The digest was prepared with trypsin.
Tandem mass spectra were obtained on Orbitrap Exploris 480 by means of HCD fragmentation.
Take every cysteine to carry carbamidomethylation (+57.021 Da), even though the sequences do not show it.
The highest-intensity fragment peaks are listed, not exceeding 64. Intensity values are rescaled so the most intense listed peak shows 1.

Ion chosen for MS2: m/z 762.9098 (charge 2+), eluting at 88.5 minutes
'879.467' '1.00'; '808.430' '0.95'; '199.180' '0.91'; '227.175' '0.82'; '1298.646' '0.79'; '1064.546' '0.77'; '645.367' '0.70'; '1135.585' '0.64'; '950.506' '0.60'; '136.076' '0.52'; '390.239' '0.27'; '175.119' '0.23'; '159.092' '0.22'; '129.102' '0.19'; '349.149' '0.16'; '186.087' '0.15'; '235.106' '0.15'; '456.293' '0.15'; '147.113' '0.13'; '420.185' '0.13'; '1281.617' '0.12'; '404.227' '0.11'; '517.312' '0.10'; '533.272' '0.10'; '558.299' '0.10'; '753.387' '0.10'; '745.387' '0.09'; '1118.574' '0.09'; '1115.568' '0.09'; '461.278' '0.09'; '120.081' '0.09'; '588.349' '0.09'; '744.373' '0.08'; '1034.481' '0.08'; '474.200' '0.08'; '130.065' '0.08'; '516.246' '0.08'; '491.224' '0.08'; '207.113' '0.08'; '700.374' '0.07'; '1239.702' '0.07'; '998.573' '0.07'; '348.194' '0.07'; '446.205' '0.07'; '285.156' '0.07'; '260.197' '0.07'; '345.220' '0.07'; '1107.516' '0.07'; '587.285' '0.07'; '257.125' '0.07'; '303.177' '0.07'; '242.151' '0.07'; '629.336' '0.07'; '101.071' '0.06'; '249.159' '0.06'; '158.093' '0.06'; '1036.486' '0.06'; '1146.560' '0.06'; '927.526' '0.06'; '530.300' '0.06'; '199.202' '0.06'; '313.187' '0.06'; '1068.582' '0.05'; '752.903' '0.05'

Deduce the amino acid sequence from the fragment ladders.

The precursor appears at m/z 762.9098 with charge 2+; its neutral mass is 1523.805 Da.

Take water plus a proton (19.018) as the start and read the y series from the C-terminus:
y1 175.119: +156.101 = R
y? 303.177: +128.058 = a gap (could be Q, or A + G, in either order)
y? 404.227: +101.050 = T
y? 517.312: +113.085 = L/I
y? 588.349: +71.037 = A
y? 645.367: +57.018 = G
y? 808.430: +163.063 = Y
y? 879.467: +71.037 = A
y? 950.506: +71.039 = A
y? 1064.546: +114.040 = N
y? 1135.585: +71.039 = A
y? 1298.646: +163.061 = Y
Difference between MH+ and the last y ion: 226.17 = possibly L/I + L/I

b ladder, read from the N-terminal end, beginning with a proton (1.007):
b2 227.175: +226.168 = possibly L/I + L/I
b3 390.239: +163.064 = Y
b4 461.278: +71.039 = A

These steps get as far as {226.168}YANAAYGALT{128.058}R, leaving the gaps open. L is written for L/I.

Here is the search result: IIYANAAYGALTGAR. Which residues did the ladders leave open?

226.168 Da is II, whose residues add up to 226.168.
128.058 Da is GA, whose residues add up to 128.059.
The whole peptide comes to 1523.810 Da, against 1523.805 measured.

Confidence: confident, 99%
Ion assignments: 879.47 = y9, 808.43 = y8, 199.18 = a2, 227.18 = b2, 1298.65 = y13, 1064.55 = y11, 645.37 = y7, 1135.59 = y12, 950.51 = y10, 136.08 = immonium Y, 390.24 = b3, 175.12 = y1, 349.15 = int(YAN), 186.09 = int(AN), 235.11 = int(YA), 420.19 = int(YANA), 1281.62 = y13-17, 404.23 = y4, 517.31 = y5, 461.28 = b4, 588.35 = y6, 207.11 = int(YA-28), 348.19 = int(IYA), 257.13 = int(ANA), 303.18 = y3, 242.15 = int(GAL), 158.09 = y1-17